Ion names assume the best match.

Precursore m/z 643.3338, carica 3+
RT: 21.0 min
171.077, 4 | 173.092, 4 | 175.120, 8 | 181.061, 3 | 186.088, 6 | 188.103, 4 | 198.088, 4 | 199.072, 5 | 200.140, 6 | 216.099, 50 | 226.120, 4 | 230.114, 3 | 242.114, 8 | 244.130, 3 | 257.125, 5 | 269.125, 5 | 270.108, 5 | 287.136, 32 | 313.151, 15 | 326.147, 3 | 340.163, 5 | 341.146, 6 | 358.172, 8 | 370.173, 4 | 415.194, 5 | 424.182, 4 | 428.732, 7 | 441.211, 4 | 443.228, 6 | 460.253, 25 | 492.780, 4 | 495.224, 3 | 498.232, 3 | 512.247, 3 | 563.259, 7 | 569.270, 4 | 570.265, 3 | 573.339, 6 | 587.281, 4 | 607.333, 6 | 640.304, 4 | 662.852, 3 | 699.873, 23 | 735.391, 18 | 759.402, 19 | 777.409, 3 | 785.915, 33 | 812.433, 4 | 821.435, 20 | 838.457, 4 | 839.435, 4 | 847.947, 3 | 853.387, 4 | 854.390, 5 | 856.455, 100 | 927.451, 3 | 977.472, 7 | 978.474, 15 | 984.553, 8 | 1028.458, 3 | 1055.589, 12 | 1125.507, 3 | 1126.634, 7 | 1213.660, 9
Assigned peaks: 175.12 (y1 +R), 460.25 (y4 +PST), 573.34 (y5 +I), 759.40 (y7 +N(deam)A), 856.46 (y8 +P), 428.73 (y8++), 984.55 (y9 +K), 492.78 (y9++), 1055.59 (y10 +A), 1126.63 (y11 +A), 1213.66 (y12 +S), 607.33 (y12++), 699.87 (y14++ +GQ), 735.39 (y15++ +A), 785.92 (y16++ +T), 821.44 (y17++ +A), 216.10 (b2 +TN), 287.14 (b3 +A), 358.17 (b4 +A), 587.28 (b7 +TAG), 443.23 (y4-NH3), 839.44 (y8-NH3), 662.85 (y13-NH3++), 777.41 (y16-NH3++), 812.43 (y17-H2O++), 847.95 (y18-H2O++), 198.09 (b2-H2O), 199.07 (b2-NH3), 269.13 (b3-H2O), 270.11 (b3-NH3), 340.16 (b4-H2O), 341.15 (b4-NH3), 441.21 (b5-H2O), 512.25 (b6-H2O), 569.27 (b7-H2O), 188.10 (a2), 173.09 (int. AT), 186.09 (int. NA), 200.14 (int. AK), 226.12 (int. AAT-H2O), 230.11 (int. TAG), 244.13 (int. AAT), 257.13 (int. NAA)
Top candidate: TNAATAGQSAAKPN(deam)AIPSTR - fairly confident
Precursor mass error: +1.9 ppm | Intensity explained: 82% | Backbone bonds with an ion: 15 of 19 | Source protein: non-specific serine/threonine protein kinase (FUG_LOCUS55333, A0A2H3G1G2) | Residues: 325-344 | Taxon: Gibberella zeae | Order not shown by the fragments: T1-N2, N14-A15, P17-T19

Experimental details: The sample is from Fusarium graminearum. The study characterises heat shock-induced stress granule-like structures in the wheat pathogen Fusarium graminearum, using purification followed by RNA-seq and proteomics. Proteins in the stress granule-enriched fraction were compared with whole-cell lysate under heat shock to find putative stress granule components, such as the mRNA export factor FgYra1. Experimental condition: extract: stress granule-enriched fraction. The digestion used trypsin. Spectrometer: Q Exactive.